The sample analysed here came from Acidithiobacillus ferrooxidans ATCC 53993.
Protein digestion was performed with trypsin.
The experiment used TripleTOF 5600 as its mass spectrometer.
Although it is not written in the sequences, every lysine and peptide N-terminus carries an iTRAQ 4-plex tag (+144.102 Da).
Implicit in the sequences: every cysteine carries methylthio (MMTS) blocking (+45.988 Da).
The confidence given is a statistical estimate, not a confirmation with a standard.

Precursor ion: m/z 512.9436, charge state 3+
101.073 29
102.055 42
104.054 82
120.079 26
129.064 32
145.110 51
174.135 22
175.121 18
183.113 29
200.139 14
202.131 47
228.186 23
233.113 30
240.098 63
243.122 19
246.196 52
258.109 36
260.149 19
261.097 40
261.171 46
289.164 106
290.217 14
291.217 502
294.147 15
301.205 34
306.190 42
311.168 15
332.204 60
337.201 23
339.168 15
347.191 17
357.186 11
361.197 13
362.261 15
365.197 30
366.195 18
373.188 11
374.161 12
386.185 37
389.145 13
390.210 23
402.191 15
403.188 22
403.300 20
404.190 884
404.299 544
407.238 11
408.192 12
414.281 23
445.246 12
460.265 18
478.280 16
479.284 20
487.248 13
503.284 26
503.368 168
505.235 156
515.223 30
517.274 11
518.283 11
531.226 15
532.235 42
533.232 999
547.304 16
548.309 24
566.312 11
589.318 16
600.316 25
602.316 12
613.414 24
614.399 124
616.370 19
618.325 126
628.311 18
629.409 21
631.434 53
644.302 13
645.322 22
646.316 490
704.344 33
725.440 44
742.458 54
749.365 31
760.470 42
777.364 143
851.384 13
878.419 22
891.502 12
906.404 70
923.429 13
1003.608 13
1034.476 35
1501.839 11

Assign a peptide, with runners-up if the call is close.
GSDEIMEQVLK
Estimated probability: 99%

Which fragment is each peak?
102.055 → immonium E
104.054 → immonium M
145.110 → tag ion
174.135 → a1
202.131 → b1
240.098 → internal EQ-H2O
258.109 → internal EQ
261.171 → a2
289.164 → b2
291.217 → y1
386.185 → b3-H2O
404.190 → b3
404.299 → y2
503.368 → y3
505.235 → a4
515.223 → b4-H2O
533.232 → b4
613.414 → y4-H2O
614.399 → y4-NH3
618.325 → a5
628.311 → b5-H2O
631.434 → y4
646.316 → b5
742.458 → y5-H2O
749.365 → a6
760.470 → y5
777.364 → b6
891.502 → y6
906.404 → b7

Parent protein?
Acetolactate synthase small subunit (DN052_03910, A0A2W1KK98), residues 52 to 62.

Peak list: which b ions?
b1, b2, b3, b4, b5, b6 and b7.

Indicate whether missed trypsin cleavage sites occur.
None present.